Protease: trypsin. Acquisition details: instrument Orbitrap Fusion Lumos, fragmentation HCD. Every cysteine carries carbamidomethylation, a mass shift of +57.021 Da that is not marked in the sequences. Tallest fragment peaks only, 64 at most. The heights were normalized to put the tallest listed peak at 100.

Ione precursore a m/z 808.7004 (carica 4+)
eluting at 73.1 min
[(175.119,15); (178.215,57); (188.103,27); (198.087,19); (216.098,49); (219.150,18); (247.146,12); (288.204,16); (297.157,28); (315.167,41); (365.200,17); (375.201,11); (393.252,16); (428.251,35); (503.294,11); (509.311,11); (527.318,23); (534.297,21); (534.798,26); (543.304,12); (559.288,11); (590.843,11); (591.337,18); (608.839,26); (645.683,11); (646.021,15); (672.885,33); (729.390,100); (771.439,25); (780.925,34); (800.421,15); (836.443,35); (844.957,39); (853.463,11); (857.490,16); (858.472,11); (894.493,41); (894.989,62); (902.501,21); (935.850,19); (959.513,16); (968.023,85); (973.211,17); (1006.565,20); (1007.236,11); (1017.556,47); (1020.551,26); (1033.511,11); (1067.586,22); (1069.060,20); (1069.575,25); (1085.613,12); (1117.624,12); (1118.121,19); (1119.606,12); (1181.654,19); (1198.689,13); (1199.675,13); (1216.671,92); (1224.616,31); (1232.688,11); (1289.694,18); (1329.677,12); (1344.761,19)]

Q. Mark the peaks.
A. 175.12 is y(1); 188.10 is a(2); 198.09 is b(2)-H2O; 216.10 is b(2); 219.15 is VF-CO internal; 247.15 is VF internal; 297.16 is b(3)-H2O; 315.17 is b(3); 365.20 is y(6) 2+; 375.20 is FVQ internal; 428.25 is b(4); 503.29 is y(4); 509.31 is b(5)-H2O; 527.32 is b(5); 534.30 is b(10)-H2O 2+; 534.80 is b(10)-H2O 2+ 13C; 543.30 is b(10) 2+; 590.84 is b(11)-H2O 2+; 591.34 is b(11)-NH3 2+; 608.84 is y(10) 2+; 645.68 is y(16) 3+; 646.02 is y(16) 3+ 13C; 672.89 is y(11) 2+; 729.39 is y(6); 780.93 is y(13) 2+; 836.44 is y(14)-NH3 2+; 844.96 is y(14) 2+; 857.49 is y(7); 894.49 is y(15) 2+; 894.99 is y(15) 2+ 13C; 902.50 is y(23) 3+; 959.51 is y(16)-NH3 2+; 968.02 is y(16) 2+; 973.21 is y(25) 3+; 1017.56 is y(17) 2+; 1020.55 is y(8); 1067.59 is b(10)-H2O; 1085.61 is b(10); 1117.62 is y(19) 2+; 1118.12 is y(19) 2+ 13C; 1119.61 is y(9); 1181.65 is y(20) 2+; 1198.69 is b(11); 1216.67 is y(10); 1344.76 is y(11)

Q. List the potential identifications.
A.
1) NTVLVKNTQSLVFVQTDKPVYKPEQTVR [99%]

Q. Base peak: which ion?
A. The peak at m/z 729.390 comes from y(6), that is, the last 6 residues (PEQTVR), charge 1+.

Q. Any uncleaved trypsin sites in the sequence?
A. Missed cleavage count: 1; located after K6.

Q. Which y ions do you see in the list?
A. y1, y4, y6, y7, y8, y9, y10, y11, y13, y14, y15, y16, y17, y19, y20, y23 and y25.

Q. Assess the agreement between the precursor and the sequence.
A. Error +1.9 ppm vs. calculated m/z 808.6989.